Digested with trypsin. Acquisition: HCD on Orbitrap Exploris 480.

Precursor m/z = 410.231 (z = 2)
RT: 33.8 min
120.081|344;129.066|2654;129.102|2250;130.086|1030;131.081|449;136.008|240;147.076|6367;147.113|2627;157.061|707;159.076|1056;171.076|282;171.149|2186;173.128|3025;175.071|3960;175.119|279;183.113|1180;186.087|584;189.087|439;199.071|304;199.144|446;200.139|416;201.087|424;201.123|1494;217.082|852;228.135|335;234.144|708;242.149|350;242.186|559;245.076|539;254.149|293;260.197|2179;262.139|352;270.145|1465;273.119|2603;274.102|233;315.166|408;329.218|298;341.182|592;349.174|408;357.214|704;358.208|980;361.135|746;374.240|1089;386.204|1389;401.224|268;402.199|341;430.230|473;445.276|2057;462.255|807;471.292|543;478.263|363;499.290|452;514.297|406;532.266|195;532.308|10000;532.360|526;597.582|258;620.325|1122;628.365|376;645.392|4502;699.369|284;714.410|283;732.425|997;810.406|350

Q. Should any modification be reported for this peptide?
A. Nope.

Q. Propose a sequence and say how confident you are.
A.
- SSLSANLK - 0.99

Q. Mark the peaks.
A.
147.113,y1
260.197,y2
374.240,y3
445.276,y4
532.308,y5
645.392,y6
732.425,y7
175.071,b2
129.102,y1-H2O
130.086,y1-NH3
242.186,y2-H2O
357.214,y3-NH3
514.297,y5-H2O
628.365,y6-NH3
714.410,y7-H2O
157.061,b2-H2O
270.145,b3-H2O
147.076,a2
401.224,prec-H2O 2+
131.081,int SA-CO
159.076,int SA
173.128,int SL-CO
183.113,int SL-H2O
186.087,int AN
200.139,int NL-CO
201.123,int SL
228.135,int NL
273.119,int SAN
386.204,int LSAN

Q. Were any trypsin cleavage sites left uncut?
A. No missed cleavages.